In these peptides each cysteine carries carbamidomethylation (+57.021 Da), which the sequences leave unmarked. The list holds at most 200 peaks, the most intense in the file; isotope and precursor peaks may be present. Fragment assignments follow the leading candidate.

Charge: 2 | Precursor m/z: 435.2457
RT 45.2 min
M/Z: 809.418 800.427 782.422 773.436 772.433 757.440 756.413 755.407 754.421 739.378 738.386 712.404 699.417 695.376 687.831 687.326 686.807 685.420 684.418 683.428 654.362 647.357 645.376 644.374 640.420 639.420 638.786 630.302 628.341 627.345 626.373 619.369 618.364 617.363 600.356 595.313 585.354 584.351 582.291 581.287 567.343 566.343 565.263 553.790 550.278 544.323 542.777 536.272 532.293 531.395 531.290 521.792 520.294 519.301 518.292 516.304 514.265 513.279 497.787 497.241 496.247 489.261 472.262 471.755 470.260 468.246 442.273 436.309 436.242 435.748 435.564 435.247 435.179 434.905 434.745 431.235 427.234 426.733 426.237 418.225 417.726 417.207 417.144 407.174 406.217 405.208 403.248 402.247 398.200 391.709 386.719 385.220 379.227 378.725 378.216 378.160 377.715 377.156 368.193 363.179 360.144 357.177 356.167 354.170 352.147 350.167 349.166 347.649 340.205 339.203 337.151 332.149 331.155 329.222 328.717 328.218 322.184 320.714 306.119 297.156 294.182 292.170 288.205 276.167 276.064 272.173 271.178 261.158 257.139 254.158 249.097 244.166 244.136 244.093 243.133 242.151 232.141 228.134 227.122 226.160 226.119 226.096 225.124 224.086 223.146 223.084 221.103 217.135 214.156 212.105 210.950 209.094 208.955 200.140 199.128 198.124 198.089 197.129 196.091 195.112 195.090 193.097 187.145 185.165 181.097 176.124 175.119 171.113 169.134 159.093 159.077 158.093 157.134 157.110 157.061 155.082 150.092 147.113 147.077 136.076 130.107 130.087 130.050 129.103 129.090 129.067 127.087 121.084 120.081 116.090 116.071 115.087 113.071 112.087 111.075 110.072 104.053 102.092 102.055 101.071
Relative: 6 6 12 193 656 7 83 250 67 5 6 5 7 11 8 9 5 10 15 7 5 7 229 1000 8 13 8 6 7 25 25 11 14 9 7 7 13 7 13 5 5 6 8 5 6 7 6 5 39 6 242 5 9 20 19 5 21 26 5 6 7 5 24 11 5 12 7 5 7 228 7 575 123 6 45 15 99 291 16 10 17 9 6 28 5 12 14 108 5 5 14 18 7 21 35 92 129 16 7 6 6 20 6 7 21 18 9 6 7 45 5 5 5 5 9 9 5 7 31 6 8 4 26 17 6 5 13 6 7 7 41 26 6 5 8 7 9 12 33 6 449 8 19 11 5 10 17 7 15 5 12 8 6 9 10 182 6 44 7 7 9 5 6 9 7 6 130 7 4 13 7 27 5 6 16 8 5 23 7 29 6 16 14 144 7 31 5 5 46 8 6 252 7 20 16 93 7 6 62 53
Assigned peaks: 175.12 y1 +R, 288.21 y2 +L, 402.25 y3 +N, 531.29 y4 +E, 644.37 y5 +L, 772.43 y6 +Q, 386.72 y6^2, 226.12 b2 +PQ, 339.20 b3 +L, 468.25 b4 +E, 582.29 b5 +N, 695.38 b6 +L, 157.11 y1-18, 158.09 y1-17, 271.18 y2-17, 385.22 y3-17, 513.28 y4-18, 514.27 y4-17, 627.35 y5-17, 754.42 y6-18, 755.41 y6-17, 377.72 y6-18^2, 209.09 b2-17, 565.26 b5-17, 198.12 a2, 426.24 parent-18^2, 426.73 parent-17^2, 435.25 parent^2, 200.14 internal NL-28, 214.16 internal QL-28, 225.12 internal LE-18, 228.13 internal NL, 242.15 internal QL, 243.13 internal LE, 244.09 internal EN, 357.18 internal LEN, 470.26 internal LENL, 101.07 imm. Q, 102.06 imm. E, 112.09 imm. R-17, 176.12 y1+i, 199.13 a2+i, 227.12 b2+i, 340.21 b3+i, 378.22 y6-18^2+i, 403.25 y3+i, 427.23 parent-17^2+i, 435.75 parent^2+i, 532.29 y4+i, 645.38 y5+i, 756.41 y6-17+i, 773.44 y6+i
Candidate: PQLENLR [0.99]
Modifications: none | Calculated mass: 868.4767 Da | Error: +0.2 ppm | Explained intensity: 72% | Bond coverage: 6 of 6 | Observed mass: 868.477 Da | Termini: one end was not made by the enzyme | Stretches of unproven order: none

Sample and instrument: Digestion was done with trypsin. Run on Orbitrap Exploris 480, fragmented with HCD.